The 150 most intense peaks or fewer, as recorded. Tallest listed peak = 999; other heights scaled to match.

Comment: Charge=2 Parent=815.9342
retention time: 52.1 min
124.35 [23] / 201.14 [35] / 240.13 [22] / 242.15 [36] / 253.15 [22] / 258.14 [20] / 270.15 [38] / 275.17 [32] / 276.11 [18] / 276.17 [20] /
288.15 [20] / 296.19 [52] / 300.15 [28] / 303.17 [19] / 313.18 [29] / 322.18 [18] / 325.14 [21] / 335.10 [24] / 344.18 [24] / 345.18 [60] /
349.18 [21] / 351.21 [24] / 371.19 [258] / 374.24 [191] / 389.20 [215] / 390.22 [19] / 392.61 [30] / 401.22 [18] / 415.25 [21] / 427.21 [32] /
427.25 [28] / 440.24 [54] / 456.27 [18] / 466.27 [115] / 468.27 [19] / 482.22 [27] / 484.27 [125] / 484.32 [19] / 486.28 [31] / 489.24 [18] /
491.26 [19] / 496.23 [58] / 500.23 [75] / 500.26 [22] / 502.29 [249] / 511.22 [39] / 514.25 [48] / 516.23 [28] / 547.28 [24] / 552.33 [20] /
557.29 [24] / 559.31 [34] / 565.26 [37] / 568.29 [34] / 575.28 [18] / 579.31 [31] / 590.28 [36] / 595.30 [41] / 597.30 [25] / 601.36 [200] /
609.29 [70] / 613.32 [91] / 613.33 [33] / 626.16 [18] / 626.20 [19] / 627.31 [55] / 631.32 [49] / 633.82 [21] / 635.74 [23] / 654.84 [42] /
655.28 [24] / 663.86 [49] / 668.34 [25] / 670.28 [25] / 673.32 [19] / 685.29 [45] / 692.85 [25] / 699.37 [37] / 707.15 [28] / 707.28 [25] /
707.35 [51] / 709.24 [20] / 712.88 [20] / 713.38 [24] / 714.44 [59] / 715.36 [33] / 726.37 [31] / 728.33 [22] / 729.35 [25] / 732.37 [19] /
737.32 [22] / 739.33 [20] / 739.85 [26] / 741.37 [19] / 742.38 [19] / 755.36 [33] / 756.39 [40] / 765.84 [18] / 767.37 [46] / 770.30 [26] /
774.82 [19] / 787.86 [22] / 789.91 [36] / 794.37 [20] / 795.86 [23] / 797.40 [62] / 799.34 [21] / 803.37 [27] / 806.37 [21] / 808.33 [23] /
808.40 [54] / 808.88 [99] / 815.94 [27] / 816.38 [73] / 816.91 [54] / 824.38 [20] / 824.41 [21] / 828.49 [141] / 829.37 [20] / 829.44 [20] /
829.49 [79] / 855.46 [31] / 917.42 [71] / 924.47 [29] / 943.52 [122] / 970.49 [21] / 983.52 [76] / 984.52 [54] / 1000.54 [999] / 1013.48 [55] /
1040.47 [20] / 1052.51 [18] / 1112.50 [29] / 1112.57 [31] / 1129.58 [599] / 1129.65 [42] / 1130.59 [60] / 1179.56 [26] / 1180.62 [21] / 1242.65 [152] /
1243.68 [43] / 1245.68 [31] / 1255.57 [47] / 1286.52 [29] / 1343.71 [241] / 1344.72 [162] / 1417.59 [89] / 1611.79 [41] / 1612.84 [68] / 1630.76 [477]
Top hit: STVTLEGDNLVQVQK
Confidence in the match: 0.99
Alternatives: none close
Modified residues: none
Theoretical neutral mass: 1629.8574 Da
Error: -2.2 ppm
Explained intensity: 52%
Bonds covered: 11 of 14
Protein match: Fatty acid binding protein 7, brain, a (fabp7a, A0A6P6NXE5)
Stretches of unproven order: S1-V3, Q14-K15
Matched peaks:
y_2	275.17
y_3	374.24
y_5	601.36
y_6	714.44
y_7	828.49
y_8	943.52
y_9	1000.54
y_11	1242.65
y_12	1343.71
b_3	288.15
b_4	389.20
b_5	502.29
b_6	631.32
b_8	803.37
b_9	917.42
b_11	1129.58
y_2-NH3	258.14
y_9-NH3	983.52
y_10-NH3	1112.57
y_12-NH3++	663.86
y_13-H2O++	712.88
y_13-NH3++	713.38
b_3-H2O	270.15
b_4-H2O	371.19
b_5-H2O	484.27
b_6-H2O	613.32
b_10-NH3	1013.48
int(LEG)	300.15
int(TLE)	344.18
int(TVTL)	415.25
y_7 13C	829.49
y_9-NH3 13C	984.52
b_11 13C	1130.59
y_12 13C	1344.72

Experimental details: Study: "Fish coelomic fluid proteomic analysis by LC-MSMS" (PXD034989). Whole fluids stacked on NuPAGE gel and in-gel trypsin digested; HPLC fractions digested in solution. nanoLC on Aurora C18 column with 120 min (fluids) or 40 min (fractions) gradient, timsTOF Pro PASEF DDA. The protease used was trypsin. The experiment used timsTOF Pro as its mass spectrometer.